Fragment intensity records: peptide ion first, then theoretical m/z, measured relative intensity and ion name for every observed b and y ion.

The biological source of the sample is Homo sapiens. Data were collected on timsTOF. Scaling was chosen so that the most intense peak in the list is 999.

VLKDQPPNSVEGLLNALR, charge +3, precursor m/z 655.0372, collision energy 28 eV
288.203=64 (y2)
359.240=79 (y3)
443.261=112 (y8²⁺)
446.748=123 (b8²⁺)
456.282=110 (b4)
473.283=94 (y4)
490.264=253 (b9²⁺)
492.795=90 (y9²⁺)
536.311=90 (y10²⁺)
539.798=162 (b10²⁺)
584.340=482 (b5)
586.367=417 (y5)
604.320=179 (b11²⁺)
632.830=133 (b12²⁺)
641.859=114 (y12²⁺)
681.393=33 (b6)
689.372=142 (b13²⁺)
690.386=464 (y13²⁺)
699.451=60 (y6)
745.914=122 (b14²⁺)
754.415=109 (y14²⁺)
756.473=999 (y7)
778.446=65 (b7)
811.928=134 (y15²⁺)
875.976=102 (y16²⁺)
885.515=310 (y8)
892.489=68 (b8)
932.518=168 (y17²⁺)
979.521=59 (b9)
984.584=65 (y9)
1071.616=33 (y10)
1078.589=73 (b10)
1185.659=34 (y11)
1207.632=102 (b11)
1264.653=54 (b12)
1282.711=67 (y12)
1377.737=65 (b13)

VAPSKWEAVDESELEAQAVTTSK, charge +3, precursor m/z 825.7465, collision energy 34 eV
268.158=612 (y5²⁺)
403.224=605 (y8²⁺)
535.309=394 (y5)
606.346=484 (y6)
606.798=999 (b11²⁺)
650.314=375 (b12²⁺)
734.404=357 (y7)
798.414=333 (b7)
805.441=266 (y8)
934.484=418 (y9)
935.447=581 (b17²⁺)
968.520=230 (b9)
1020.500=436 (b19²⁺)
1047.568=212 (y10)
1153.063=618 (y21²⁺)
1263.643=375 (y12)
1299.622=254 (b12)

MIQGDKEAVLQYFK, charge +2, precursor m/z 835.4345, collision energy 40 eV
245.132=666 (b2)
457.245=482 (y3)
545.239=999 (b5)
585.303=265 (y4)
698.387=510 (y5)
873.413=340 (b8)
997.535=408 (y8)
1085.566=510 (b10)